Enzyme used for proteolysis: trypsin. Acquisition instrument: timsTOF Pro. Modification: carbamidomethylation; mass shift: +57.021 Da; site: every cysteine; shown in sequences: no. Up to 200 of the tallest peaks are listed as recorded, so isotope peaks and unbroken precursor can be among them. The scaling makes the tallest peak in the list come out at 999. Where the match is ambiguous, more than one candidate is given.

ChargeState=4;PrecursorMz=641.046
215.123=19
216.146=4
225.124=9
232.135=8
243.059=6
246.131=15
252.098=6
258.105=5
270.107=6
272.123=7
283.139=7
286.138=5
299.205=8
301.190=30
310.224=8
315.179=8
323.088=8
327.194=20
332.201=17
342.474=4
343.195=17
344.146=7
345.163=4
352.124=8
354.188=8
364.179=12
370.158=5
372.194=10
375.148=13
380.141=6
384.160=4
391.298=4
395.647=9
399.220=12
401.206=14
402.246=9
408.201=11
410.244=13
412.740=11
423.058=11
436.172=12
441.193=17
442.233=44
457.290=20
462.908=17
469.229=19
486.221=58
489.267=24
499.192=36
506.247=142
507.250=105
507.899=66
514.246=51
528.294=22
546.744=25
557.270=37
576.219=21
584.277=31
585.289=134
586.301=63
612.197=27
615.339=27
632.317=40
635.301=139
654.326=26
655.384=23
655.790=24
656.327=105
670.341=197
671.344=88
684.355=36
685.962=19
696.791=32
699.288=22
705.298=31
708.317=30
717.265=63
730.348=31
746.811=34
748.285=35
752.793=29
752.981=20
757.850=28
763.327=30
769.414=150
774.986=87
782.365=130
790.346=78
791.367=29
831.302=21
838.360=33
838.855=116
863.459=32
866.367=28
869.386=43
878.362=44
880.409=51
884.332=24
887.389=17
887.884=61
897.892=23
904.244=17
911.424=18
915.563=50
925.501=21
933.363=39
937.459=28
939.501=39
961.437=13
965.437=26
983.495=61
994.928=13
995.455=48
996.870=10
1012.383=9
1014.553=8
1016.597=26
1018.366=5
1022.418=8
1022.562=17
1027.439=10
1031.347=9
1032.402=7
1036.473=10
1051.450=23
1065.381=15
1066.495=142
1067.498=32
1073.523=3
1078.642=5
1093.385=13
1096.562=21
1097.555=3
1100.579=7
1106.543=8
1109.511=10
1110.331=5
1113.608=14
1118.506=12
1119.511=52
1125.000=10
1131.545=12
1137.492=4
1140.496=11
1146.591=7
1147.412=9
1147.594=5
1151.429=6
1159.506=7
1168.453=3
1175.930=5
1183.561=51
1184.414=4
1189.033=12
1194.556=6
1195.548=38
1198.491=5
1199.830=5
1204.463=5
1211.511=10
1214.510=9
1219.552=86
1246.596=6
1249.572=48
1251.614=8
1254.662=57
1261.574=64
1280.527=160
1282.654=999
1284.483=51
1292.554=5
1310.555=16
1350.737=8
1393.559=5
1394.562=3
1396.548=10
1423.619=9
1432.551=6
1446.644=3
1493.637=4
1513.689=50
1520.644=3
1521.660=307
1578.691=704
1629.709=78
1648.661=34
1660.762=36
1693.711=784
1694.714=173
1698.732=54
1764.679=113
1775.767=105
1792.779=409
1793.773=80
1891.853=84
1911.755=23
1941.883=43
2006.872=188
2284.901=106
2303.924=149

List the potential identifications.
AIAADIDVVDGPNDEGEM[Oxidation]FERPGK [90%]

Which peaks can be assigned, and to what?
int DGP = 270.107; int VDG = 272.123; y3 = 301.190; int DID = 344.146; b5 = 442.233; y4 = 457.290; y13(3+) = 507.899; y11(2+) = 655.790; b7 = 670.341; b7 M+1 = 671.344; b8 = 769.414; y15-H2O(2+) = 838.360; y15-NH3(2+) = 838.855; y16-H2O(2+) = 887.884; b10 = 983.495; y18-H2O(2+) = 994.928; y9 = 1066.495; y9 M+1 = 1067.498; y10-CH4SO = 1131.545; y22(2+) = 1189.033; y10 = 1195.548; b13 = 1251.614; y11-H2O = 1292.554; y11 = 1310.555; y13 = 1521.660; y14 = 1578.691; y15-CH4SO = 1629.709; y15 = 1693.711; y15 M+1 = 1694.714; y16-NH3 = 1775.767; y16 = 1792.779; y16 M+1 = 1793.773; y17 = 1891.853; y18 = 2006.872

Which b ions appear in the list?
b5, b7, b8, b10 and b13.

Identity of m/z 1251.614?
The annotation at m/z 1251.614 is b13, which stands for the first 13 residues (AIAADIDVVDGPN), charge 1+.

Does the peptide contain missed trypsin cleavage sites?
No.